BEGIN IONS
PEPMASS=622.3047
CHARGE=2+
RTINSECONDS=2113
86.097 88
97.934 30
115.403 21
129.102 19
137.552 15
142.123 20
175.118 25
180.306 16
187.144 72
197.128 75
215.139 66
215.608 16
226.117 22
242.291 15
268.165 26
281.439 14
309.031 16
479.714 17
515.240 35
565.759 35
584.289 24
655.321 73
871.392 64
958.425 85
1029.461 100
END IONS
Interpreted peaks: 1029.461 -> y10, 86.097 -> immonium L/I, 958.425 -> y9, 197.128 -> b2-H2O, 655.321 -> y6, 187.144 -> a2, 215.139 -> b2, 871.392 -> y8, 515.240 -> y10 2+, 565.759 -> y11 2+, 268.165 -> b3-H2O, 175.118 -> y1, 584.289 -> y5, 479.714 -> y9 2+
Leading candidate: ITASSEANSAHR (confidence 99%)
Precursor error: -0.3 ppm; Matched intensity: 79%; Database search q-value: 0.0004; Source protein: Uncharacterized protein (NEMVEDRAFT_v1g247592, A7SV43); Location: 823-834; Protein's organism: Nematostella vectensis; Neutral mass: 1242.595 Da

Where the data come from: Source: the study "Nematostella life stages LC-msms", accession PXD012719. In terms of species, the sample is from Nematostella vectensis. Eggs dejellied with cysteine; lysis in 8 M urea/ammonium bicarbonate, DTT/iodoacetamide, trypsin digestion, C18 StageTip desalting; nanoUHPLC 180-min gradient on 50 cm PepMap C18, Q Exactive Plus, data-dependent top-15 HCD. Proteins were subjected to digestion with trypsin. Frag. method: HCD.